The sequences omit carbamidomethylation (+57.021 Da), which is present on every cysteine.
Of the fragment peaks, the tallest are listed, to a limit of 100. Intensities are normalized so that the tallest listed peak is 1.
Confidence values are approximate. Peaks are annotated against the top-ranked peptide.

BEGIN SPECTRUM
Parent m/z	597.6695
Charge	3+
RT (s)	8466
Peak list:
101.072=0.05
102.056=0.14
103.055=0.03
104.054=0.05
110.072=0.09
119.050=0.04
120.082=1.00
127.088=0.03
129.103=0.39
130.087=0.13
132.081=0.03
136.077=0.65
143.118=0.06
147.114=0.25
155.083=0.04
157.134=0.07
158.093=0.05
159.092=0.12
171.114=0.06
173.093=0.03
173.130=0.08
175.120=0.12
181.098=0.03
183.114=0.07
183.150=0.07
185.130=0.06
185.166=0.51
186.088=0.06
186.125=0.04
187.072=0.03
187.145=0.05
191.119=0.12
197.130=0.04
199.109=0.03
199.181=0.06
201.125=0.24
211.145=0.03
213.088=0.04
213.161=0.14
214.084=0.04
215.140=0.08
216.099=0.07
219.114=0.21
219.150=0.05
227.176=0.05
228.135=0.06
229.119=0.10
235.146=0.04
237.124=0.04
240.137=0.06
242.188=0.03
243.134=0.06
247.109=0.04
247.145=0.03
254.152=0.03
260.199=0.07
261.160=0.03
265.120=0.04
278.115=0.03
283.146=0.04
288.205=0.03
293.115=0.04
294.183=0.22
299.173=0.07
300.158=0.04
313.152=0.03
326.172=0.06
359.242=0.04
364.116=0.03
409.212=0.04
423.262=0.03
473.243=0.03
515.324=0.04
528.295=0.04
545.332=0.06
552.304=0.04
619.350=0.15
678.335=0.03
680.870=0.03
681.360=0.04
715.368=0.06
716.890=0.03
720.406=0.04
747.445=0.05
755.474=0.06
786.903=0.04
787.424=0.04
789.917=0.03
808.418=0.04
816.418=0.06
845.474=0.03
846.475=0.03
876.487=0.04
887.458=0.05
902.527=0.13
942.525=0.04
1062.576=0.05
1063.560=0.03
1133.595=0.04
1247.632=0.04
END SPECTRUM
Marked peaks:
147.114 y1
294.183 y2
409.212 y3
619.350 y5
747.445 y6
876.487 y7
1062.576 y8
1133.595 y9
1247.632 y10
680.870 y11²⁺
789.917 y13²⁺
213.161 b2
129.103 y1-H2O
130.087 y1-NH3
185.166 a2
299.173 int(ALN)
326.172 int(PLD)
473.243 int(PLDF)
102.056 E immonium
120.082 F immonium
159.092 W immonium
Top candidate: LVFALNAWEKPLDFK
Probability: 0.99
Next best: none found
Chemical formula: C88H131N19O21
Calculated mass: 1789.9767 Da
Precursor error: +5.6 ppm
Share of listed intensity explained: 42%
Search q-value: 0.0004
Protein match: cysteine--tRNA ligase (CAALFM_C113030CA, Q5AL46)
Protein's organism: Candida albicans
Precursor neutral mass: 1789.987 Da
Order not fixed by the main ion series: L1-V2, F3-A4, P11-L12

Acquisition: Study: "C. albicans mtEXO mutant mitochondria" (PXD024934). The sample was prepared from Candida albicans. Sample details: material: isolated mitochondria; extract: FASP trypsin digest. Protease for the digest: trypsin. How were the spectra acquired? On LTQ Orbitrap Elite, using HCD.